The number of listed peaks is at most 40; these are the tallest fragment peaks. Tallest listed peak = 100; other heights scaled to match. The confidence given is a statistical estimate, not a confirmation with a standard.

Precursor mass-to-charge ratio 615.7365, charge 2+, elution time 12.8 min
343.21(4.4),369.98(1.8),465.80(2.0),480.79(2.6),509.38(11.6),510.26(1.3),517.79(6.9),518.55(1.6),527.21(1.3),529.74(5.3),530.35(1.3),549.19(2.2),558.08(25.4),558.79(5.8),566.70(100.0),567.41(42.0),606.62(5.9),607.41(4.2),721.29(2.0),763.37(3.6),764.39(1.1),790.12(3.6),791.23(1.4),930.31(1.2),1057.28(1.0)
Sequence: DGGAS(+79.97)PRS(+79.97)PAR, firm, 99%
Modifications: phosphorylation on S5 and phosphorylation on S8 | Formula: C42H73N17O22P2 | Monoisotopic mass: 1229.4591 Da | Precursor mass error: -0.6 ppm | Intensity explained: 69% | Bonds covered: 5 of 10 | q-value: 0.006 | Protein match: Histone RNA hairpin-binding protein (Slbp, P97440) | Species: Mus musculus | Precursor neutral mass: 1229.458 Da
Fragment ions: 343.21 is y3; 480.79 is y9-H3PO4 2+; 509.38 is y10-H3PO4 2+; 529.74 is y9 2+; 549.19 is y10-H2O 2+; 558.08 is y10 2+; 566.70 is parent-H3PO4 2+; 606.62 is parent-H2O 2+; 721.29 is b7; 763.37 is y6; 764.39 is y6 iso1

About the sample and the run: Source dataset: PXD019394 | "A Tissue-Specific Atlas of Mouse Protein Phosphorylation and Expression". Sample organism: Mus musculus. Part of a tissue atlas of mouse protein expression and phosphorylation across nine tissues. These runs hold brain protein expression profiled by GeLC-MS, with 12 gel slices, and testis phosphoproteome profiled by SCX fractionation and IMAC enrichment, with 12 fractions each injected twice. Conditions of this sample: run type: fraction series; material: testis; extract: phosphopeptides, SCX-IMAC enrichment; fraction: 5. Peptides were generated by digestion with trypsin. Instrument: LTQ Orbitrap (fragmentation by CID). Fragment masses are of low resolution, good to about 0.5 m/z.